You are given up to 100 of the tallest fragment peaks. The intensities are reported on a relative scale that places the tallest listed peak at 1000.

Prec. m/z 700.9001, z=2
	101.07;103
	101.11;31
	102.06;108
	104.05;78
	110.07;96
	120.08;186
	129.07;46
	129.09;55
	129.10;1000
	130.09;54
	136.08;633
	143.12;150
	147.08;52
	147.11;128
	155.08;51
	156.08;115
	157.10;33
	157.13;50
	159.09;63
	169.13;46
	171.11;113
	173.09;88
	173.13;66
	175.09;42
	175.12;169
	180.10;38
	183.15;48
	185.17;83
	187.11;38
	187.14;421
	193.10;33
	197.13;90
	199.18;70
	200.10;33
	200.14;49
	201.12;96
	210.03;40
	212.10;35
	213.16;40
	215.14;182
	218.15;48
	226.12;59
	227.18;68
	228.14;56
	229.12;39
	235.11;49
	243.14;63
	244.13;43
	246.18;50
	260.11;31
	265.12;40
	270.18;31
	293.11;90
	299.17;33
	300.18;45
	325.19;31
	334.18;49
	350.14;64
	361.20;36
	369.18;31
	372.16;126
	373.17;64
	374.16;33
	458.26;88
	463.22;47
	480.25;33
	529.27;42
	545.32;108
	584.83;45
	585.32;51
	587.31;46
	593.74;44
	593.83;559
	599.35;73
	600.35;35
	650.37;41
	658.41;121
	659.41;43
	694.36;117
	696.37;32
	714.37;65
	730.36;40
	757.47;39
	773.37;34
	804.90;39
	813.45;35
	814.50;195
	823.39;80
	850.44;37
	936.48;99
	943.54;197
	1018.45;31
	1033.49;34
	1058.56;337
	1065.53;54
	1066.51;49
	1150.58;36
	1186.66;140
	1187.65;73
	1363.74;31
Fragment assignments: y1 +R at 175.12, y2 +W at 361.20, y4 +AL at 545.32, y5 +I at 658.41, y6 +V at 757.47, y7 +G at 814.50, y8 +E at 943.54, y9 +D at 1058.56, y10 +K at 1186.66, y10++ at 593.83, y11++ +I at 650.37, b2 +TI at 215.14, b4 +KD at 458.26, b5 +E at 587.31, y10-H2O++ at 584.83, y10-NH3++ at 585.32, b2-H2O at 197.13, a2 at 187.14, internal GVI at 270.18, immonium K at 101.11, immonium E at 102.06, immonium W at 159.09
Proposed peptide: TIKDEGVIALWR
Est. probability: 0.99
Formula: C64H105N17O18
Theoretical neutral mass: 1399.7823 Da
Explained intensity: 34%
Bonds covered: 10 of 11
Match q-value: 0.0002
Order taken from the database: A9-L10

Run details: Organism(s): Marchantia polymorpha. The enzyme used for digestion was trypsin. Run on Q Exactive, fragmented with HCD.